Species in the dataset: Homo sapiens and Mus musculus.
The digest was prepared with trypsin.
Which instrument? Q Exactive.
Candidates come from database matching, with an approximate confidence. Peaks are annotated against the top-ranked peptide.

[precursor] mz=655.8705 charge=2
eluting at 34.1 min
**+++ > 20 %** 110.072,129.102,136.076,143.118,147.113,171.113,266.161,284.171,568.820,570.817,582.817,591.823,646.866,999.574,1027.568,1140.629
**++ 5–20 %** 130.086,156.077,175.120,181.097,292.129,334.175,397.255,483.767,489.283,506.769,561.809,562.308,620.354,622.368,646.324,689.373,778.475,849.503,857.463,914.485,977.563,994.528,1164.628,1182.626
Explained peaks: y1 +K at 147.113, y2 +H at 284.171, y3 +L at 397.255, y5 +PQ at 622.368, y6 +R at 778.475, y7 +A at 849.503, y8 +Q at 977.563, y8++ at 489.283, y9 +Y at 1140.629, y9++ at 570.817, y10++ +V at 620.354, b2 +AV at 171.113, b3 +Y at 334.175, b6 +QAR at 689.373, b8 +PQ at 914.485, b9 +L at 1027.568, b10 +H at 1164.628, b10++ at 582.817, y1-H2O at 129.102, y1-NH3 at 130.086, y2-H2O at 266.161, y9-NH3++ at 562.308, a2 at 143.118, a9 at 999.574, p-H2O++ at 646.866, internal-YQ at 292.129, imm H at 110.072, imm Y at 136.076
Best candidate: AVYQARPQLHK
Reliability: near certain, 99%
Could also be: none
Chemical formula: C59H95N19O15
Precursor mass error: +0.7 ppm
Intensity explained: 84%
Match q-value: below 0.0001
Protein: E3 ubiquitin/ISG15 ligase TRIM25 (TRIM25, Q14258)
Residues: 55-65
Protein's organism: Homo sapiens
Stretches of unproven order: P7-Q8